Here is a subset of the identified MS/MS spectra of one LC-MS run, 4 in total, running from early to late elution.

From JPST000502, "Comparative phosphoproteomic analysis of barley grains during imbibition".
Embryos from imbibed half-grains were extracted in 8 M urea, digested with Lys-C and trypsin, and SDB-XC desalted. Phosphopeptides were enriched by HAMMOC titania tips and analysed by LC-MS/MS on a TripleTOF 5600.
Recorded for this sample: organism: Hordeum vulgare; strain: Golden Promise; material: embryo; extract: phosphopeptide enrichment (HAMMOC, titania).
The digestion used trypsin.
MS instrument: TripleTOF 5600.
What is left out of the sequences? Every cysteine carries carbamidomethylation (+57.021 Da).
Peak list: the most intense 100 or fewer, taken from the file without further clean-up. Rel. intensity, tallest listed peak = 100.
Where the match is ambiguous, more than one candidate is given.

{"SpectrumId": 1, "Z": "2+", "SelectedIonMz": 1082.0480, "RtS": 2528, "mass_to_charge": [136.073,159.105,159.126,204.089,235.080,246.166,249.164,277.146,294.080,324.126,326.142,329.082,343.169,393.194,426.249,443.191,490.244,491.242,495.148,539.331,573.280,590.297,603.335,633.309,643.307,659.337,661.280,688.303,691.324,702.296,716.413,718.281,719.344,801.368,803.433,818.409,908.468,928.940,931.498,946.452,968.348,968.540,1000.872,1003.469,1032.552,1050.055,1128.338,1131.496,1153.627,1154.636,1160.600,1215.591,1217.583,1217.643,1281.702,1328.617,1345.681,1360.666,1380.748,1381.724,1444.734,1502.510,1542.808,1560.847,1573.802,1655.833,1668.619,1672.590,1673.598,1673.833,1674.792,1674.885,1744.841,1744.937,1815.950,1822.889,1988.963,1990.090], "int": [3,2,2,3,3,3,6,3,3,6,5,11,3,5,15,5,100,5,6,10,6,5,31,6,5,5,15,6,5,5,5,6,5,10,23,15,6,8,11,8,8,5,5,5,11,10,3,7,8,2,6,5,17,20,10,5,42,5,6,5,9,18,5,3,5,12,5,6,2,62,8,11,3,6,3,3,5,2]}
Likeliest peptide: YIAAGNEVQGGATQSILPAM(+15.99)R (0.99)
Error: +1.1 ppm
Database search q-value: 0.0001
Annotation:
- immonium Y, 136.073
- a2, 249.164
- y3, 393.194
- y4-CH4SO, 426.249
- y4, 490.244
- y5-CH4SO, 539.331
- b6, 590.297
- y5, 603.335
- b7-NH3, 702.296
- y6, 716.413
- b7, 719.344
- b8-NH3, 801.368
- y7, 803.433
- b8, 818.409
- y18++, 908.468
- y8, 931.498
- b9, 946.452
- b10, 1003.469
- y9, 1032.552
- y12-CH4SO, 1153.627
- y12-CH4SO isotope, 1154.636
- y11, 1160.600
- y12, 1217.643
- y13, 1345.681
- b14, 1360.666
- y14, 1444.734
- y15, 1573.802
- b17-H2O, 1655.833
- b17, 1673.833
- y17, 1744.841
- b20, 1988.963

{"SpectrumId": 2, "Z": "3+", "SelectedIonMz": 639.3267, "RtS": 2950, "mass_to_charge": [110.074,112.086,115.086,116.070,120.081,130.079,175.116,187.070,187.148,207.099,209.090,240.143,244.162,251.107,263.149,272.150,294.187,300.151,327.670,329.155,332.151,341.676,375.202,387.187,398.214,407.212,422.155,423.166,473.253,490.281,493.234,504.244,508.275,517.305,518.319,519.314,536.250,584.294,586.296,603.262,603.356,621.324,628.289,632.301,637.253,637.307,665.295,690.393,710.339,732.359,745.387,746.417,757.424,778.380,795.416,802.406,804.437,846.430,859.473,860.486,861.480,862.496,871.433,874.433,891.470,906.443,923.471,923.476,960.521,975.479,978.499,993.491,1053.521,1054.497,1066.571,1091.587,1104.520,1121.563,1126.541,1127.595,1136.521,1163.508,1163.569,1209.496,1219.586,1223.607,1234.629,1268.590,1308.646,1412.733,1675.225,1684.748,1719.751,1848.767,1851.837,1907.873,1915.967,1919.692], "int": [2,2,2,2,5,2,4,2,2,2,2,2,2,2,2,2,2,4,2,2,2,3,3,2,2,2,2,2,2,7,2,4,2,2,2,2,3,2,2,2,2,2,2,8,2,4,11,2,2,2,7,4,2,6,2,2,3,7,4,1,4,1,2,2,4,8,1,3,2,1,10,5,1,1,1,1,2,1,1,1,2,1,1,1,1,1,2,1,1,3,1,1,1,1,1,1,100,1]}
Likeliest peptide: (-17.03)-QRREELQFTLQEAER (0.99)
Error: +1.8 ppm
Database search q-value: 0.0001
Annotation:
- immonium R-NH3, 112.086
- immonium F, 120.081
- y1, 175.116
- a2, 240.143
- y3, 375.202
- b6++, 398.214
- b3-NH3, 407.212
- y4, 504.244
- b4-NH3, 536.250
- b9++, 586.296
- y5, 632.301
- b5-NH3, 665.295
- y6, 745.387
- b6-NH3, 778.380
- b6, 795.416
- y7, 846.430
- b14++, 871.433
- b7-NH3, 906.443
- b7, 923.471
- y8-H2O, 975.479
- y8, 993.491
- b8-NH3, 1053.521
- y9-NH3, 1104.520
- y9, 1121.563
- y10, 1234.629
- b11, 1412.733
- precursor, 1915.967

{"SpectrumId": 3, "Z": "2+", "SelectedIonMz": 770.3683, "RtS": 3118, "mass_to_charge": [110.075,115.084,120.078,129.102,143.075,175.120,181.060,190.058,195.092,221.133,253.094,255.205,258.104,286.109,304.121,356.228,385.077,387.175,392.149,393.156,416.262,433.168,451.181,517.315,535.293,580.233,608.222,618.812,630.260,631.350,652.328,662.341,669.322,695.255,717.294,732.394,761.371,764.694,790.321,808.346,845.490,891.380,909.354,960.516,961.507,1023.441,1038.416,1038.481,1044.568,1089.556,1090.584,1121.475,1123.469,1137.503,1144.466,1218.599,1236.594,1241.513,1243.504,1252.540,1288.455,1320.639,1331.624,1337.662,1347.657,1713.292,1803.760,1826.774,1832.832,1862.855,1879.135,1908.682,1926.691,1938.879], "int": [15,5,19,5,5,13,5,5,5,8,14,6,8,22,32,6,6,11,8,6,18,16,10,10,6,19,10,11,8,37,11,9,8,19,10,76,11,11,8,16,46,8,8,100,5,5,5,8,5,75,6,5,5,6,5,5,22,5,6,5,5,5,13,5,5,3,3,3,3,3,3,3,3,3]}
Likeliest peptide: SDTFEDITNTQIR (0.99)
Error: +0.5 ppm
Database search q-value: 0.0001
Annotation:
- immonium F, 120.078
- y1, 175.120
- b3-H2O, 286.109
- FED internal, 392.149
- y3, 416.262
- b4-H2O, 433.168
- b4, 451.181
- y4, 517.315
- b5, 580.233
- y10++, 618.812
- y5, 631.350
- b6, 695.255
- y6, 732.394
- precursor-H2O++, 761.371
- b7-H2O, 790.321
- b7, 808.346
- y7, 845.490
- b8-H2O, 891.380
- y8, 960.516
- b9, 1023.441
- y9, 1089.556
- y10-H2O, 1218.599
- b11, 1252.540
- y11-NH3, 1320.639
- y11, 1337.662

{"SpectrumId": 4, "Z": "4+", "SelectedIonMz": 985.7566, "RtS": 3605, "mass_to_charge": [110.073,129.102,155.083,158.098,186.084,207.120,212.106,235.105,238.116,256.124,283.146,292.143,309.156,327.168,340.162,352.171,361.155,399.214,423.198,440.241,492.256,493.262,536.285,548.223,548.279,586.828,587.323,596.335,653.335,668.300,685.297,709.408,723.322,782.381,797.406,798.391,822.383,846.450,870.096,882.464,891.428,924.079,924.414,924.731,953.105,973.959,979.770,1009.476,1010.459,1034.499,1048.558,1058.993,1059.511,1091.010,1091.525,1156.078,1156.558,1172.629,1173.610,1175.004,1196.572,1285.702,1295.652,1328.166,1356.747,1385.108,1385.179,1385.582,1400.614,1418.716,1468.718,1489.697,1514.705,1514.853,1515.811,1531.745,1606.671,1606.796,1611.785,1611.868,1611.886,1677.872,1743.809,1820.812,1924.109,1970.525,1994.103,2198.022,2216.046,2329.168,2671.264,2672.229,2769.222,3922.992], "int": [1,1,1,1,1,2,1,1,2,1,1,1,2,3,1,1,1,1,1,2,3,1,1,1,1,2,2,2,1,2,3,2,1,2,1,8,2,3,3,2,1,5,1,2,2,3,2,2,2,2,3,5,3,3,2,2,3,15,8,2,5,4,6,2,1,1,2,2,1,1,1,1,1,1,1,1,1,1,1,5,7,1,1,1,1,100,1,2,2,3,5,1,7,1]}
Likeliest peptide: AYGAQGHLPVSDVPHGSGTDAPTIPGTALPTQHLNLHGR (0.90)
Error: +5.0 ppm
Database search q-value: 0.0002
Annotation:
- immonium H, 110.073
- b2, 235.105
- PHG internal, 292.143
- PTQ-H2O internal, 309.156
- PTQ internal, 327.168
- y3-NH3, 352.171
- y10++, 586.828
- y5, 596.335
- b7, 685.297
- y6, 709.408
- b8, 798.391
- y26+++, 882.464
- b20++, 973.959
- b21++, 1009.476
- b24-H2O++, 1156.078
- b24-NH3++, 1156.558
- y10, 1172.629
- b12, 1196.572
- y11, 1285.702
- b13, 1295.652
- b28++, 1328.166
- y12, 1356.747
- y14, 1514.853
- y15, 1611.868
- y19, 1994.103
- b23-H2O, 2198.022
- b23, 2216.046
- b24, 2329.168